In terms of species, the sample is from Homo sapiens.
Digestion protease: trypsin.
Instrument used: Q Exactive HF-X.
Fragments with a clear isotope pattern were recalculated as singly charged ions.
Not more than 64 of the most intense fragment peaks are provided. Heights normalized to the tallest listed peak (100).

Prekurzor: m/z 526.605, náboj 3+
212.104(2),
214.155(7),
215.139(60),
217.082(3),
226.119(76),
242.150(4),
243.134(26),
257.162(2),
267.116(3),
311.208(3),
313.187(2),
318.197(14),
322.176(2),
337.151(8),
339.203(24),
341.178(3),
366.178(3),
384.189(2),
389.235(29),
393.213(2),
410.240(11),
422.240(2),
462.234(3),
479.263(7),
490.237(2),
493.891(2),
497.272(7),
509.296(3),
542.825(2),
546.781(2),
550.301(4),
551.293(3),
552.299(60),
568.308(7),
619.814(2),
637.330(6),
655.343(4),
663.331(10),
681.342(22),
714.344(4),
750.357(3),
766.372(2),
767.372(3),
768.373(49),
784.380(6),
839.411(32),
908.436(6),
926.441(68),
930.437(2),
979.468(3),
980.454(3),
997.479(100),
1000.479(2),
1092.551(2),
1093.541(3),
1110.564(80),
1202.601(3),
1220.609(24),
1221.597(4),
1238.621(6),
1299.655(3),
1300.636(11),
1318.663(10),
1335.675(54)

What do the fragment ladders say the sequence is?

The precursor appears at m/z 526.605 with charge 3+; its neutral mass is 1576.793 Da.

The y ions, taken from the C-terminus, build up from water plus a proton (19.018):
y2 318.197: +299.179 = tentatively L/I + W, order unknown
y3 389.235: +71.038 = A
y4 552.299: +163.064 = Y
y5 681.342: +129.043 = E
y6 768.373: +87.031 = S
y7 839.411: +71.038 = A
y8 926.441: +87.030 = S
y9 997.479: +71.038 = A
y10 1110.564: +113.085 = L/I
y11 1238.621: +128.057 = Q
y12 1335.675: +97.054 = P
Interval from the last y ion to the full peptide (MH+): 242.13 = tentatively E + L/I, or K + N, order unknown

Sequence with mass gaps: [242.13 Da]PQLASASEYA[299.179 Da]. I and L are not distinguished.

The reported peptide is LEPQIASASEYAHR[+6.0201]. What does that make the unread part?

LE accounts for the 242.13 gap (calc. 242.127).
HR[+6.0201] accounts for the 299.179 gap (calc. 299.180).
Calculated mass 1576.794 Da; observed 1576.793 Da.

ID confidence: 99%
Marked peaks:
- y2, 318.197
- y3, 389.235
- y4, 552.299
- y5, 681.342
- y5^2+, 341.178
- y6, 768.373
- y7, 839.411
- y8, 926.441
- y9, 997.479
- y10, 1110.564
- y11, 1238.621
- y11^2+, 619.814
- y12, 1335.675
- b2, 243.134
- y5-H2O, 663.331
- y6-H2O, 750.357
- y8-H2O, 908.436
- y9-H2O, 979.468
- y9-NH3, 980.454
- y9-H2O^2+, 490.237
- y10-H2O, 1092.551
- y10-NH3, 1093.541
- y10-H2O^2+, 546.781
- y11-H2O, 1220.609
- y11-NH3, 1221.597
- b3-H2O, 322.176
- a2, 215.139
- QI-CO internal, 214.155
- SE internal, 217.082
- PQ internal, 226.119
- QI internal, 242.150
- QIA internal, 313.187
- PQI internal, 339.203
- PQIA internal, 410.240
- PQIAS internal, 497.272
- PQIASA internal, 568.308